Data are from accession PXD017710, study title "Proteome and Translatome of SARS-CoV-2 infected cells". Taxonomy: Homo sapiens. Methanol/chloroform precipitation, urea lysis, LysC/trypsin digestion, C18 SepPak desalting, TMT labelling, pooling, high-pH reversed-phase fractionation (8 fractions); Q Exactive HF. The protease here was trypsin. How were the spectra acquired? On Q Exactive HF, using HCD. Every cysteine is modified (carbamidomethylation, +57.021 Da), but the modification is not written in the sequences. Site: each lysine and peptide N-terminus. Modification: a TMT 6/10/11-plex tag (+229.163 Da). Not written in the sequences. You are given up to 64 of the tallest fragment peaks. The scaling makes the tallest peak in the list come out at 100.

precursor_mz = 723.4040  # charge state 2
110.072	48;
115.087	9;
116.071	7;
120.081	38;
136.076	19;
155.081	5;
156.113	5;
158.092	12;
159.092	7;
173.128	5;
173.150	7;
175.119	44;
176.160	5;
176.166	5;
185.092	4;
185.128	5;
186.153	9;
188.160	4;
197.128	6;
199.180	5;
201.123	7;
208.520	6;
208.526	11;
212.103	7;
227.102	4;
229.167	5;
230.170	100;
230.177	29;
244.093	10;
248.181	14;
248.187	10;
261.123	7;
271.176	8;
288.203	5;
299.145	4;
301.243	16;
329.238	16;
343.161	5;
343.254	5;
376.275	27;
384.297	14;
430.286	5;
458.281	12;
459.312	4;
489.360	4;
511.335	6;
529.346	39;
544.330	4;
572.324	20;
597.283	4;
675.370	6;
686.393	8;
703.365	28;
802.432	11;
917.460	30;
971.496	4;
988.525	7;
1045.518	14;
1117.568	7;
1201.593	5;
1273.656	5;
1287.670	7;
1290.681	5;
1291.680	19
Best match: VENMVDQLLR (confident, 99%)
PTMs: only the fixed ones | Elemental formula: C59[13C]4H109N16[15N]O19S | Monoisotopic mass: 1444.7911 Da | Share of listed intensity explained: 49% | From protein: Isoleucine--tRNA ligase, cytoplasmic (IARS1, P41252) | Location: 419-428 | Species: Homo sapiens | Neutral mass: 1444.793 Da | Stretches of unproven order: none
Annotated peaks:
ion	m/z
y1-NH3	158.092
y1	175.119
cleaved tag	230.170
y2-NH3	271.176
y2	288.203
a1	301.243
b1	329.238
internal VDQ	343.161
a2	430.286
b2	458.281
y4-H2O	511.335
y4	529.346
a3	544.330
b3	572.324
a4	675.370
b4	703.365
b5	802.432
b6	917.460
y8-NH3	971.496
y8	988.525
b7	1045.518
y9	1117.568